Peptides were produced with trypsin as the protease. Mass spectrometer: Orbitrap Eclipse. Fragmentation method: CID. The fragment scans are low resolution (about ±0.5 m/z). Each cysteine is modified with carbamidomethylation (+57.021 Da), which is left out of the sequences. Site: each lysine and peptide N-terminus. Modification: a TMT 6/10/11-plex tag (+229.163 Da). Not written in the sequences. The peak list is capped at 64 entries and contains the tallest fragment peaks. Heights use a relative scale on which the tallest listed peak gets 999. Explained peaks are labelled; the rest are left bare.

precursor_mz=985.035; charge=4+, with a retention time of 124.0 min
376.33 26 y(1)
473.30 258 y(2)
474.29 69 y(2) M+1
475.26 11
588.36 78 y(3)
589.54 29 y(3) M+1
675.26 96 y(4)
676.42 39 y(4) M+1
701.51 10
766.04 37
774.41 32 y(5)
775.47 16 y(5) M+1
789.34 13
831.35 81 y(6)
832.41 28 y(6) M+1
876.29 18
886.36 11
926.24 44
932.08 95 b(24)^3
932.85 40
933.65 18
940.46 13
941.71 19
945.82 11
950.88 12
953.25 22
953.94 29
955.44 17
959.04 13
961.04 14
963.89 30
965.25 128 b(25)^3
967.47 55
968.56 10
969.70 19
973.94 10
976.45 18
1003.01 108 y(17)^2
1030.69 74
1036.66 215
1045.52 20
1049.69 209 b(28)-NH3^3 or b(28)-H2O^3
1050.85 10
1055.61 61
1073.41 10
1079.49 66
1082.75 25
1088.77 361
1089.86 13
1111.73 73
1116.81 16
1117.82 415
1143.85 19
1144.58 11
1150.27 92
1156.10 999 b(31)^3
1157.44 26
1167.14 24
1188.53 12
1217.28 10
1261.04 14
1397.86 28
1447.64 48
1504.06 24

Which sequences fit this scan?
VQVDAHGNILLSTLEIRNETSGSEVLTGVSDPK (secure)

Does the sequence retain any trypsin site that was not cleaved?
1, C-terminal to R17.